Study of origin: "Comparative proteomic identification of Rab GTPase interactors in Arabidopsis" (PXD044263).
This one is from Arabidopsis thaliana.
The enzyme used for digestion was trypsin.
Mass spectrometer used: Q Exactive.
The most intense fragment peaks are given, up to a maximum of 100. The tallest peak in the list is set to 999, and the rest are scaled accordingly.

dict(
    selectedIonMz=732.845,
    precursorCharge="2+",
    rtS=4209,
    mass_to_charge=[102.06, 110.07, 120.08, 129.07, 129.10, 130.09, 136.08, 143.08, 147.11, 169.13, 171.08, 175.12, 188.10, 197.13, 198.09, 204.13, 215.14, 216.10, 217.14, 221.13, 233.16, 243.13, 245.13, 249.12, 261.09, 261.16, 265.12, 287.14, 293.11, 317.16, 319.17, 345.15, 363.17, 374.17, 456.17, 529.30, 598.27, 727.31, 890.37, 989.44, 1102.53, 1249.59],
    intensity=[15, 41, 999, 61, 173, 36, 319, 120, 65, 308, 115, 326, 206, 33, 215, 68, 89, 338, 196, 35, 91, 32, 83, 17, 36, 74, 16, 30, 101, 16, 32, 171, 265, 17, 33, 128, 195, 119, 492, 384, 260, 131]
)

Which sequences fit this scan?
NTFLVYEYMER
Confidence in the match: 99%
Other contenders: none close

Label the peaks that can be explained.
102.06 [E immonium], 120.08 [F immonium], 136.08 [Y immonium], 175.12 [y1], 188.10 [a2], 198.09 [b2-H2O], 216.10 [b2], 221.13 [internal-TF-CO], 233.16 [internal-FL-CO], 249.12 [internal-TF], 261.09 [internal-ME], 261.16 [internal-FL], 265.12 [internal-YE-CO], 287.14 [y2-NH3], 293.11 [internal-YE], 345.15 [b3-H2O], 363.17 [b3], 456.17 [internal-YEY], 598.27 [y4], 727.31 [y5], 890.37 [y6], 989.44 [y7], 1102.53 [y8], 1249.59 [y9]

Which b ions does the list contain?
b2 and b3.

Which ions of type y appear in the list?
y1, y4, y5, y6, y7, y8 and y9.